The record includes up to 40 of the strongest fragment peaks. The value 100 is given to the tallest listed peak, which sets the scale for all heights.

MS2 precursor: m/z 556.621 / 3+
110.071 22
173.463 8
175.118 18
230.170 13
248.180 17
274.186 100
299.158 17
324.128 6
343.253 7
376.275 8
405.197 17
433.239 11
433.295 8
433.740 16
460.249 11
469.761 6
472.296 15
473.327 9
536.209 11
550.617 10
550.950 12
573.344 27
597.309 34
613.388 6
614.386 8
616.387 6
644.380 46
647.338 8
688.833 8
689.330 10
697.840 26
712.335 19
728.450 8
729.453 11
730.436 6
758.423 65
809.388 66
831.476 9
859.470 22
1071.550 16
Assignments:
175.118,y1 +R
274.186,y2 +V
460.249,y4 +AD
597.309,y5 +H
299.158,y5++
712.335,y6 +D
809.388,y7 +P
405.197,y7++
343.253,b1 +(tmt)-L
472.296,b2 +E
573.344,b3 +T
644.380,b4 +A
758.423,b5 +N
859.470,b6 +T
1071.550,b8 +PD
697.840,b11++ +HAD
688.833,b11-H2O++
689.330,b11-NH3++
616.387,a4
831.476,a6
550.617,prec-H2O+++
550.950,prec-NH3+++
324.128,int. DHA
536.209,int. PDHAD
110.071,Imm-H
230.170,whole tag
Potential peptides:
1. (tmt)-LETANTPDHADVR: 0.99
Modifications: a TMT 6/10/11-plex tag on the N-terminus
Monoisotopic mass: 1666.8478 Da
Intensity explained: 82%
Cleavages seen: 11 of 12
Protein: Signal recognition particle subunit SRP72 (CTHT_0028810, G0S7U1)
Position in protein: 414-426
Stretches of unproven order: A10-D11

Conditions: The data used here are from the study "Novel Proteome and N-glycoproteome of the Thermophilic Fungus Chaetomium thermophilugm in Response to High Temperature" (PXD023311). Taxon: Thermochaetoides thermophila. Experimental condition: strain: CGMCC 3.17990; material: mycelium; medium: CCM medium; time: 3 days growth; temperature: 30, 50 and 55 °C mixed in one TMT set; fraction: 2. The digest was prepared with trypsin. Instrument: Q Exactive Plus, HCD.